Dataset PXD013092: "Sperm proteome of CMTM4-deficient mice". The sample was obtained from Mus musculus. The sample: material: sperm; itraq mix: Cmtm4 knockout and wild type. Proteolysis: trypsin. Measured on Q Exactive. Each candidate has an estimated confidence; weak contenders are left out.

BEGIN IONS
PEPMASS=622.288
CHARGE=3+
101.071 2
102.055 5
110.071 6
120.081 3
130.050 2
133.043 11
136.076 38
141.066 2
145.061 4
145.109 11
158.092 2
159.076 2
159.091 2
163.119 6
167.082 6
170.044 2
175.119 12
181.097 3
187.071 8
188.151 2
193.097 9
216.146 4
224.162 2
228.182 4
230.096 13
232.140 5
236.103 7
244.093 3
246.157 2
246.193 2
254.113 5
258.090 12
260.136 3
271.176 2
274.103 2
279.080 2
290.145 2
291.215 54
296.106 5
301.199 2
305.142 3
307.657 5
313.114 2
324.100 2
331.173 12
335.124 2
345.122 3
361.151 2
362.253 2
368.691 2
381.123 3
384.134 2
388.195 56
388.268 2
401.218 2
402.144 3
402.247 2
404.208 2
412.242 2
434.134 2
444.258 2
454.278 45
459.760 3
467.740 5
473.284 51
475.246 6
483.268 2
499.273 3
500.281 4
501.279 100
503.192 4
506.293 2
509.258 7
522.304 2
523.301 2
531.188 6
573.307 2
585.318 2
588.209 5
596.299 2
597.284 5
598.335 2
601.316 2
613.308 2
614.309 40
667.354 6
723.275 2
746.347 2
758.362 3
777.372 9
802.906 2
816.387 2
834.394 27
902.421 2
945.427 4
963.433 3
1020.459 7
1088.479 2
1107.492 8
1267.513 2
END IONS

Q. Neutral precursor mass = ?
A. Mass (neutral) 1863.842 Da, computed as (m/z − 1.00728) × 3.

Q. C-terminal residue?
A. The residue is lysine (K).

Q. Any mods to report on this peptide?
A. Yes, report an iTRAQ 4-plex tag on the N-terminus, carbamidomethylation on C6, carbamidomethylation on C12 and an iTRAQ 4-plex tag on K14.

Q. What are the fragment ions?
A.
291.215: y1
454.278: y2
614.309: y3
307.657: y3(2+)
777.372: y4
834.394: y5
963.433: y6
1020.459: y7
1107.492: y8
1267.513: y9
216.146: b1
331.173: b2
388.195: b3
501.279: b4
598.335: b5
758.362: b6
902.421: b8
1088.479: b10
596.299: y3-H2O
597.284: y3-NH3
945.427: y6-H2O
483.268: b4-H2O
188.151: a1
473.284: a4
145.061: internal SG
159.076: internal GE-CO
187.071: internal GE
230.096: internal PC[+57.0215]-CO
244.093: internal GEG
258.090: internal PC[+57.0215]
274.103: internal SGE
296.106: internal YC[+57.0215]-CO
324.100: internal YC[+57.0215]
345.122: internal PC[+57.0215]S
381.123: internal GYC[+57.0215]
402.144: internal PC[+57.0215]SG
434.134: internal C[+57.0215]SGE
531.188: internal PC[+57.0215]SGE
588.209: internal PC[+57.0215]SGEG
102.055: imm E
133.043: imm C(cam)
136.076: imm Y
145.109: cleaved tag

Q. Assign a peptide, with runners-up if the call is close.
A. [+144.1021]-ADGIPC[+57.0215]SGEGYC[+57.0215]YK[+144.1021] [99%]

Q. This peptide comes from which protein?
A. Disintegrin and metalloproteinase domain-containing protein 26A (Adam26a, Q9R158), residues 477 to 490 (other genes whose proteins hold it: 2).

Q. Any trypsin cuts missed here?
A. No.

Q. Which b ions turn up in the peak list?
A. b1, b2, b3, b4, b5, b6, b8 and b10.